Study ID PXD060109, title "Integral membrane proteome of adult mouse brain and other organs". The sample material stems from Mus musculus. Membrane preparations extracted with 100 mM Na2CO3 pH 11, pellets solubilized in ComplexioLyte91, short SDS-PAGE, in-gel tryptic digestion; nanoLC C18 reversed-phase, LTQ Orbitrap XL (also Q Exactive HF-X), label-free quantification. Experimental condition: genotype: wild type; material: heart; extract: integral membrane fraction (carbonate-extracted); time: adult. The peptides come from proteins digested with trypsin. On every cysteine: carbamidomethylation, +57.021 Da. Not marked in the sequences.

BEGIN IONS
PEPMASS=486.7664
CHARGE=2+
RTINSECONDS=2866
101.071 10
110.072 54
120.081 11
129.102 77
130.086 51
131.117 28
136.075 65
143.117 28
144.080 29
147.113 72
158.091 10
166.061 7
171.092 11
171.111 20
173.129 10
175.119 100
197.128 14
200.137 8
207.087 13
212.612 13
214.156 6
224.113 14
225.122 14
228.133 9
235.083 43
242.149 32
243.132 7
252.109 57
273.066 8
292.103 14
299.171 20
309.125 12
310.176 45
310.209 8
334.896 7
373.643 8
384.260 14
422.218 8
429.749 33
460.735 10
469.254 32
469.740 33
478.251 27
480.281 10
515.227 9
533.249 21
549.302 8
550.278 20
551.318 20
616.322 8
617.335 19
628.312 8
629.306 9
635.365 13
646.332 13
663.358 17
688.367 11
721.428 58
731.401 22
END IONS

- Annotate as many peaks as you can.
  147.113  y1
310.176  y2
480.281  y4
551.318  y5
721.428  y7
429.749  y8(2+)
252.109  b2
309.125  b3
422.218  b4
550.278  b6
663.358  b7
129.102  y1-H2O
130.086  y1-NH3
235.083  b2-NH3
292.103  b3-NH3
533.249  b6-NH3
646.332  b7-NH3
224.113  a2
635.365  a7
478.251  p-NH3(2+)
143.117  int GI-CO
171.111  int GI
242.149  int GIA
299.171  int GIAG
110.072  imm(H)
136.075  imm(Y)

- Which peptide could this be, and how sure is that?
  {"NHGIAGLYK": "99%"}

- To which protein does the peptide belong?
  Mitochondrial glutamate carrier 1 (Slc25a22, Q9D6M3), residues 180 to 188.